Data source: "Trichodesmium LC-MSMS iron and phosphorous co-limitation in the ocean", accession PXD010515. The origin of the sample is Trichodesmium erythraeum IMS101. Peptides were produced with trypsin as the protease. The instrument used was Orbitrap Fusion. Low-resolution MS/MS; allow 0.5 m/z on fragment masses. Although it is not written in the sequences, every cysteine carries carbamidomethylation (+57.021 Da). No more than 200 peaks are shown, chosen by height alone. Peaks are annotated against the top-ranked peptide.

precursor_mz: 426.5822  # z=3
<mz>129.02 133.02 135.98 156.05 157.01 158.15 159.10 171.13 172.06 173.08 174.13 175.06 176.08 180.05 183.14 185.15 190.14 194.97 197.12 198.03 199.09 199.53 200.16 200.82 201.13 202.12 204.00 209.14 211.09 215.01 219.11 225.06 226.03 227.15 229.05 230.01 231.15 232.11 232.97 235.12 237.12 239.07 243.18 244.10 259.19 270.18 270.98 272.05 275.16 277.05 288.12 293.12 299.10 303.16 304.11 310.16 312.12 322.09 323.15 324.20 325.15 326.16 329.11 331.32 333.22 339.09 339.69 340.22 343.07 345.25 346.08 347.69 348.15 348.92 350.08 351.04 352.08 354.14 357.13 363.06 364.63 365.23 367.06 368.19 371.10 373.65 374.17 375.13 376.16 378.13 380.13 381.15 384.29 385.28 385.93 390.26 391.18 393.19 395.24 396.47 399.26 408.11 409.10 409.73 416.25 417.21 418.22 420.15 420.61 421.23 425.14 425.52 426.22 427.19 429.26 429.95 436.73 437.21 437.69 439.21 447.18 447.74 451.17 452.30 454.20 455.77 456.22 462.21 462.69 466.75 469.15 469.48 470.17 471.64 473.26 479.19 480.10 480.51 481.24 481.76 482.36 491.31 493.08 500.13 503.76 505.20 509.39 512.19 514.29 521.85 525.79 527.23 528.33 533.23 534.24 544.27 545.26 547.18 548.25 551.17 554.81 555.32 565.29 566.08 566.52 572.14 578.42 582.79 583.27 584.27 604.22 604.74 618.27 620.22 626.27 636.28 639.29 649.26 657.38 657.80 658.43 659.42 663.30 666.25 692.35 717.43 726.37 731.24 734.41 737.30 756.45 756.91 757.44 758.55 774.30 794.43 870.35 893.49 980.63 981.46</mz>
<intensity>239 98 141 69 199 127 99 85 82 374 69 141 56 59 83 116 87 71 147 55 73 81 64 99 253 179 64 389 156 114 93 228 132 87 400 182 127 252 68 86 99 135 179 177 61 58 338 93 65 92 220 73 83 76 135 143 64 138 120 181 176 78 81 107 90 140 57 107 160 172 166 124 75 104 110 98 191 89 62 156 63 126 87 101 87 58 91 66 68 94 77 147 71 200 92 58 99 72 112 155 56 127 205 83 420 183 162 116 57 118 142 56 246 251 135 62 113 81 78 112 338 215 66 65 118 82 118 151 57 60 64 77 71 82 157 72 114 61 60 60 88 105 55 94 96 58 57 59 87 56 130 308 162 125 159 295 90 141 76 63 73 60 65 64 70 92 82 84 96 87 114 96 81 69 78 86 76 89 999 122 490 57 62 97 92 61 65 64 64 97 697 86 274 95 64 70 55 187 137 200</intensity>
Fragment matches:
  175.06 y1
  232.11 y2
  345.25 y3
  416.25 y4
  544.27 y5
  657.38 y6
  756.45 y7
  893.49 y8
  447.18 y8++
  980.63 y9
  582.79 y11++
  201.13 b2
  385.28 b4
  734.41 b7
  399.26 y4-NH3
  527.23 y5-NH3
  173.08 a2
  270.18 a3
  545.26 y5 isotope
Rank 1: ISPSHVLQALGR
Confidence in the match: very strong
Modified residues: none | Formula: C56H96N18O16 | Calculated monoisotopic mass: 1276.7252 Da | Share of listed intensity explained: 20% | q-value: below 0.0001 | Source protein: Cysteine desulfurase IscS (iscS, Q10XG6) | Precursor neutral mass: 1276.725 Da